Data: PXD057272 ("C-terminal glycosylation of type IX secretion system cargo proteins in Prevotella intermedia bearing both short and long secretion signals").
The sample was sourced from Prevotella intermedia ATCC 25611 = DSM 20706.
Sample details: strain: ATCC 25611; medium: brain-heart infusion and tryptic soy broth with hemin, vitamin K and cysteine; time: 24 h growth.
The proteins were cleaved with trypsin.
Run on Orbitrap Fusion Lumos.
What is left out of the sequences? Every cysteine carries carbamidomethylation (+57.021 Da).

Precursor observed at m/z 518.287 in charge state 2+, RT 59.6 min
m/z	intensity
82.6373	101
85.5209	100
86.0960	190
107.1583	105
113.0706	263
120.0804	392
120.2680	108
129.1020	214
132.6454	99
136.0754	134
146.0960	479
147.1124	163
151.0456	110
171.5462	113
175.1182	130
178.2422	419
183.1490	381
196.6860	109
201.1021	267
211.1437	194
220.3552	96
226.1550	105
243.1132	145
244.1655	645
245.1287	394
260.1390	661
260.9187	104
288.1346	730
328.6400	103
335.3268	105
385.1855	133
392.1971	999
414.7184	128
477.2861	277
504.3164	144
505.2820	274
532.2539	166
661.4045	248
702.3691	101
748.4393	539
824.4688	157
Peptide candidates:
  [+26.0157]-FNPFFIPK, probable, 90%
Calculated monoisotopic mass: 1034.5589 Da
Intensity explained: 66%
Cleavages seen: 5 of 7
Source protein: 3-oxoacyl-[acyl-carrier-protein] synthase 2 (fabF, A0A2D3LI89)
Measured neutral mass: 1034.559 Da
Interpreted peaks: [(147.1124, "y1"), (244.1655, "y2"), (504.3164, "y4"), (748.4393, "y6"), (288.1346, "b2"), (385.1855, "b3"), (532.2539, "b4"), (129.1020, "y1-H2O"), (226.1550, "y2-H2O"), (146.0960, "a1"), (260.1390, "a2"), (183.1490, "int. IP-CO"), (211.1437, "int. IP"), (245.1287, "int. PF"), (392.1971, "int. PFF"), (505.2820, "int. PFFI"), (86.0960, "imm. L/I"), (120.0804, "imm. F")]